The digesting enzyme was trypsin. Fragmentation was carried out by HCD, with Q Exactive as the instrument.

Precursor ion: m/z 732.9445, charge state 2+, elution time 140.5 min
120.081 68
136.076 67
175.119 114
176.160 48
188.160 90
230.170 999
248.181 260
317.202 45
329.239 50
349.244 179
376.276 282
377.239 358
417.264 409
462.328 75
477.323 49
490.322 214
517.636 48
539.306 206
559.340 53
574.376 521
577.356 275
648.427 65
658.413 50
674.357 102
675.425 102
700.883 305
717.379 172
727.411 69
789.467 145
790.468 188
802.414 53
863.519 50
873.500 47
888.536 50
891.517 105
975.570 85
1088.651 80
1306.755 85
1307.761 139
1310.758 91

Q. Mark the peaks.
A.
376.276: y1 +K[TMT6plex]
477.323: y2 +T
574.376: y3 +P
675.425: y4 +T
789.467: y5 +N
888.536: y6 +V
975.570: y7 +S
1088.651: y8 +I
377.239: b1 +[TMT6plex]-F
490.322: b2 +I
577.356: b3 +S
790.468: b5 +VN
891.517: b6 +T
559.340: b3-H2O
658.413: b4-H2O
873.500: b6-H2O
349.244: a1
462.328: a2
863.519: a6
120.081: imm(F)
230.170: intact tag

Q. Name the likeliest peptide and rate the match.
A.
1) [TMT6plex]-FISVNTPTK[TMT6plex] (prob. 99%)

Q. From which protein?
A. UDP-glucose 6-dehydrogenase (UGDH, O60701), residues 86 to 94.

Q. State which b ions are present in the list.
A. b1, b2, b3, b5 and b6.

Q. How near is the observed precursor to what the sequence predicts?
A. The calculated value is m/z 732.9450, and the resulting error is -0.6 ppm.